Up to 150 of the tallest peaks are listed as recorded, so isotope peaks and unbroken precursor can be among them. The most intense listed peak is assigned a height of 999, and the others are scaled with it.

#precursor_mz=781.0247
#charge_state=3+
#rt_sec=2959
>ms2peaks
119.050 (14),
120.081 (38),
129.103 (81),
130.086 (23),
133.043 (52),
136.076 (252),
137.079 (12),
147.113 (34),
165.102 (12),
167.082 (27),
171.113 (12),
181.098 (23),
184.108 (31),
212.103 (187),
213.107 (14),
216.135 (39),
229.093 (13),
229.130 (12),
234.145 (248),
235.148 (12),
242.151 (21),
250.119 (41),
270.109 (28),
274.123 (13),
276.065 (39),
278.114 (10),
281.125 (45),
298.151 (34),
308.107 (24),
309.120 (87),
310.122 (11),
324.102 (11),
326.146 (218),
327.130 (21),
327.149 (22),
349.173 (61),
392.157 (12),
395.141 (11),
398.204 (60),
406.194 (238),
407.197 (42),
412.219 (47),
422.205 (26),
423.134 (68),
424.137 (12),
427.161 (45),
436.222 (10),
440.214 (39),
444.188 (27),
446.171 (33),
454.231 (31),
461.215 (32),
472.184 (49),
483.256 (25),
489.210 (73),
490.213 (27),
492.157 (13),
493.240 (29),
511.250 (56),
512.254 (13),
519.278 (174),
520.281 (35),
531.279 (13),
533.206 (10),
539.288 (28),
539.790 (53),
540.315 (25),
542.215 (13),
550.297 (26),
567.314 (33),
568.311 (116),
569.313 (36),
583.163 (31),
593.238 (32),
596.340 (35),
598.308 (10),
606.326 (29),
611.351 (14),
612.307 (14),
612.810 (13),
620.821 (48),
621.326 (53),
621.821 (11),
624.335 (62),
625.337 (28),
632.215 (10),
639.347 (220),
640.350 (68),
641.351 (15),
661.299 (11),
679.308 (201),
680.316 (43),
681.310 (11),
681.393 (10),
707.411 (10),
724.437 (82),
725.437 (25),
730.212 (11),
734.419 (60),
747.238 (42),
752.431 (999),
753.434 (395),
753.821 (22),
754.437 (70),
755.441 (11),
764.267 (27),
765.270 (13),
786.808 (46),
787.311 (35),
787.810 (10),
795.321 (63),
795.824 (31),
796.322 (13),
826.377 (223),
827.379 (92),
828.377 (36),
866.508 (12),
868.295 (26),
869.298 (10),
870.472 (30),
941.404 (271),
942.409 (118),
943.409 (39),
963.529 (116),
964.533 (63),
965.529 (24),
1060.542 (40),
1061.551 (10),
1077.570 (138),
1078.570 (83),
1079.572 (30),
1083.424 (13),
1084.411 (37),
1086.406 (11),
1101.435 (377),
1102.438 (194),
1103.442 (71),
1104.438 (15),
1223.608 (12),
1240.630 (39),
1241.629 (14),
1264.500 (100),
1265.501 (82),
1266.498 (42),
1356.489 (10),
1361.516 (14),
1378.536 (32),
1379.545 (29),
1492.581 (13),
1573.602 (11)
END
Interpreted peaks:
imm. F: 120.08
y1-H2O: 129.10
y1-NH3: 130.09
imm. C(cam): 133.04
imm. Y: 136.08
imm. Y 13C: 137.08
y1: 147.11
internal GL: 171.11
internal PN-CO: 184.11
internal PN: 212.10
internal PN 13C: 213.11
y2-H2O: 216.14
internal NN: 229.09
y2: 234.15
y2 13C: 235.15
internal GLA: 242.15
internal NY-CO: 250.12
internal GPD: 270.11
internal C(cam)L: 274.12
internal C(cam)D: 276.07
internal NY: 278.11
internal FC(cam): 308.11
internal YC(cam): 324.10
internal PNN: 326.15
internal GPDG: 327.13
internal PNN 13C: 327.15
y3: 349.17
internal NNY: 392.16
b4: 398.20
y4: 406.19
y4 13C: 407.20
internal C(cam)DF: 423.13
internal C(cam)DF 13C: 424.14
internal C(cam)LGD: 446.17
internal PDGLA: 454.23
internal PNNY: 489.21
internal PNNY 13C: 490.21
y5: 519.28
y5 13C: 520.28
b11++: 539.29
a6: 540.32
y9-H2O++: 542.22
b6-H2O: 550.30
internal PDGLAL: 567.31
b6: 568.31
b6 13C: 569.31
internal C(cam)DFC(cam): 583.16
a7: 611.35
b12-NH3++: 612.31
b12-NH3++ 13C: 612.81
b12++: 620.82
b12++ 13C: 621.33
b7: 639.35
b7 13C: 640.35
b7 13C2: 641.35
y6-H2O: 661.30
y6: 679.31
y6 13C: 680.32
a8: 724.44
a8 13C: 725.44
b8-H2O: 734.42
b8: 752.43
b8 13C: 753.43
b8 13C2: 754.44
b8 13C3: 755.44
internal PNNYC(cam)D: 764.27
internal PNNYC(cam)D 13C: 765.27
y13-NH3++: 786.81
y13-NH3++ 13C: 787.31
y13-NH3++ 13C2: 787.81
y13++: 795.32
y13++ 13C: 795.82
y13++ 13C2: 796.32
y7: 826.38
y7 13C: 827.38
y7 13C2: 828.38
y8: 941.40
y8 13C: 942.41
y8 13C2: 943.41
b10: 963.53
b10 13C: 964.53
b10 13C2: 965.53
b11-NH3: 1060.54
b11-NH3 13C: 1061.55
b11: 1077.57
b11 13C: 1078.57
b11 13C2: 1079.57
y9-H2O: 1083.42
y9-NH3: 1084.41
y9: 1101.44
y9 13C: 1102.44
y9 13C2: 1103.44
y9 13C3: 1104.44
b12-NH3: 1223.61
b12: 1240.63
b12 13C: 1241.63
y10: 1264.50
y10 13C: 1265.50
y10 13C2: 1266.50
y11-NH3: 1361.52
y11: 1378.54
y11 13C: 1379.55
y12: 1492.58
Rank 1: KGPDGLALPNNYC(cam)DFC(cam)LGDSK, very high
Modified residues: carbamidomethylation on C13 and carbamidomethylation on C16; Precursor mass error: +0.3 ppm; Matched intensity: 86%; Bonds covered: 16 of 20; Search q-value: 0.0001; Protein's organism: Homo sapiens; Neutral mass: 2340.052 Da; Order not shown by the fragments: K1-D4, G5-L6

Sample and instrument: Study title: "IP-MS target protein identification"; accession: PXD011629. Experimental condition: material: SDS-PAGE gel band of immunoprecipitate; treatment: immunoprecipitation with monoclonal antibody; extract: antibody pull-down, in-gel digest. Proteolytic enzyme: trypsin. These are HCD spectra.